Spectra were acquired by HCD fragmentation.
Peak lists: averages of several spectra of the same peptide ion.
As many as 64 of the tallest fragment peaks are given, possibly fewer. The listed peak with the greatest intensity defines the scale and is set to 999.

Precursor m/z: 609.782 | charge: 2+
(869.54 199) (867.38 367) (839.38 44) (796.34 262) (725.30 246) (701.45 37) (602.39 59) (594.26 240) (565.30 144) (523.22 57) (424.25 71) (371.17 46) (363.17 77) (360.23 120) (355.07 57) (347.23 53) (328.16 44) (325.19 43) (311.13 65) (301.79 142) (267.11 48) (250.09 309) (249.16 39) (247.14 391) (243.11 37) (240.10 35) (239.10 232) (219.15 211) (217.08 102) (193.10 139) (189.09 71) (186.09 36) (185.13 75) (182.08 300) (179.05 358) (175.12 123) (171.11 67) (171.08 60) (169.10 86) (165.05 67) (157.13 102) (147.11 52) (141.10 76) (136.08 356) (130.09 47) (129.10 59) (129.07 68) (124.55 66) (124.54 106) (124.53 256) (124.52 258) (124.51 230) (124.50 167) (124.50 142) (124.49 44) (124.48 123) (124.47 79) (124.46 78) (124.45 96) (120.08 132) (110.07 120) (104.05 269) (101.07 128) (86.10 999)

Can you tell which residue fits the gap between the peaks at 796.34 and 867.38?
The distance between the peaks is 71.04, which fits the residue mass of alanine (A), 71.04.

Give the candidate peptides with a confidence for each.
HEQGAAMAAIGY
ID confidence: firm, 99%

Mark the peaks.
86.10 (imm. L/I); 867.38 (b9); 136.08 (imm. Y); 182.08 (y1); 104.05 (imm. M); 796.34 (b8); 725.30 (b7); 594.26 (b6); 239.10 (y2); 101.07 (imm. Q); 110.07 (imm. H); 523.22 (b5); 267.11 (b2); 328.16 (int QGAA); 839.38 (a9)

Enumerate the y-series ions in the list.
y1 and y2.